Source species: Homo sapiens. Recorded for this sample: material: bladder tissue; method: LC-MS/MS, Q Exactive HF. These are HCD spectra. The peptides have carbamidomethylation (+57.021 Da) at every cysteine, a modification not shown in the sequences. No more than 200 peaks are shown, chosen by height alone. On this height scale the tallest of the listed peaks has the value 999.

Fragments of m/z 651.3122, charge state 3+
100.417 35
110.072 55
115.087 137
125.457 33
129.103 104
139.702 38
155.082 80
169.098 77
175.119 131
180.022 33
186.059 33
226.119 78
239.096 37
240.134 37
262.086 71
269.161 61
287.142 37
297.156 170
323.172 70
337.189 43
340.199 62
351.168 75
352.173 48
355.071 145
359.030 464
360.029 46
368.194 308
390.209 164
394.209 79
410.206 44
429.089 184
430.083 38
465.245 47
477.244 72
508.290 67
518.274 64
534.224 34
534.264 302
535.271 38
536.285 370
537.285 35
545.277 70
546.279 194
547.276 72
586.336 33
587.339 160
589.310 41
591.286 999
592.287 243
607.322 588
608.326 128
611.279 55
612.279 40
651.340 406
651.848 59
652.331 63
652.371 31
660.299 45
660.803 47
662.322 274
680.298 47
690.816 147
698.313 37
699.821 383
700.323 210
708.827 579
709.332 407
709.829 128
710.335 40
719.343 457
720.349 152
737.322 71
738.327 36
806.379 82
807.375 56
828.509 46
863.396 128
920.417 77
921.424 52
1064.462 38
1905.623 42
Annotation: 175.119 -> y1, 390.209 -> y4, 477.244 -> y5, 534.264 -> y6, 591.286 -> y7, 662.322 -> y8, 719.343 -> y9, 806.379 -> y10, 863.396 -> y11, 920.417 -> y12, 1064.462 -> y14, 660.299 -> y17++, 708.827 -> y18++, 297.156 -> b4, 368.194 -> b5, 465.245 -> b6, 536.285 -> b7, 287.142 -> y7-H2O++, 351.168 -> y9-H2O++, 699.821 -> y18-H2O++, 518.274 -> b7-H2O, 115.087 -> a2, 269.161 -> a4, 340.199 -> a5, 508.290 -> a7, 155.082 -> GP internal, 169.098 -> PA internal, 226.119 -> AGP internal, 240.134 -> APA internal, 323.172 -> GPAP internal, 337.189 -> PAPA internal, 410.206 -> PPTGG internal, 535.271 -> y6 iso1, 537.285 -> b7 iso1, 592.287 -> y7 iso1, 660.803 -> y17++ iso1, 700.323 -> y18-H2O++ iso1, 709.332 -> y18++ iso1, 709.829 -> y18++ iso2, 710.335 -> y18++ iso3, 720.349 -> y9 iso1, 807.375 -> y10 iso1, 921.424 -> y12 iso1
What it could be: {"AAGPAPAPPTGGSGGSGAGGSGSAR": "99%"}
Mods: none; Elemental formula: C78H126N28O31; Monoisotopic mass: 1950.9144 Da; Precursor mass error: +0.2 ppm; Organism: Homo sapiens; Observed mass: 1950.915 Da; Residues whose order the peaks leave open: A1-P4, P9-G11, G12-S13, G22-A24